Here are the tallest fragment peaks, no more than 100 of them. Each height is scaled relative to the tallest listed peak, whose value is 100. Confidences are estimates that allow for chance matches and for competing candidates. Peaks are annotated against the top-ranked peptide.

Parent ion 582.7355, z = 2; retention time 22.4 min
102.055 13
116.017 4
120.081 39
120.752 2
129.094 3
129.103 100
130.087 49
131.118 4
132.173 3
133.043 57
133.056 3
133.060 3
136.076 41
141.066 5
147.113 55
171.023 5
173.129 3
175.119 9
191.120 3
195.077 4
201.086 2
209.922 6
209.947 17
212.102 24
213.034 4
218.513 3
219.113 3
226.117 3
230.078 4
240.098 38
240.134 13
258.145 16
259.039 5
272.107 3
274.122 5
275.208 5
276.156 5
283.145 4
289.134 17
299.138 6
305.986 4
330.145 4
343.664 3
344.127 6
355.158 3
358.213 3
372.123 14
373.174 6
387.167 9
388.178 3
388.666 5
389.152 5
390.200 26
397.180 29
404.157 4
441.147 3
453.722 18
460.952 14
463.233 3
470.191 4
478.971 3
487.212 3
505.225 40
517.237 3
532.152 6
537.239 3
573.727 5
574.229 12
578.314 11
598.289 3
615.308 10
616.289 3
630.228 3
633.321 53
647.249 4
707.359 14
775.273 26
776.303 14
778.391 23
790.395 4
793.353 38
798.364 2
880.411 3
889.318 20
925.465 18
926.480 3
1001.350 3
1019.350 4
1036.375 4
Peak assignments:
| m/z | ion |
|---|---|
| 129.103 | y1-H2O |
| 133.043 | imm. C(cam) |
| 147.113 | y1 |
| 633.321 | y5 |
| 130.087 | y1-NH3 |
| 505.225 | y4 |
| 793.353 | y6 |
| 397.180 | y6^2 |
| 390.200 | y3 |
| 775.273 | b6 |
| 889.318 | b7 |
| 453.722 | y7^2 |
| 289.134 | internal C(cam)K |
| 258.145 | y2-H2O |
| 372.123 | b3 |
| 102.055 | imm. E |
| 574.229 | precursor-NH3^2 |
| 615.308 | y5-H2O |
| 532.152 | b4 |
| 344.127 | a3 |
| 373.174 | y3-NH3 |
| 389.152 | internal DLC(cam) |
| 388.666 | y6-NH3^2 |
| 573.727 | precursor-H2O^2 |
| 274.122 | internal LC(cam) |
| 259.039 | b2 |
| 276.156 | y2 |
| 116.017 | a1 |
| 230.078 | internal DN |
| 616.289 | y5-NH3 |
| 487.212 | y4-H2O |
| 388.178 | y6-H2O^2 |
Match: C(pyrocam)DLC(cam)KDNEK - 75%; else another sequence or form - 25%

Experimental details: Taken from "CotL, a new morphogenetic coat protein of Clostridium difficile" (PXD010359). The origin of the sample is Clostridioides difficile 630. Recorded for this sample: strain: 630; material: spores; extract: total spore proteins, urea 8 M. Protease used: trypsin. Fragment spectra were generated by HCD and measured on Q Exactive HF.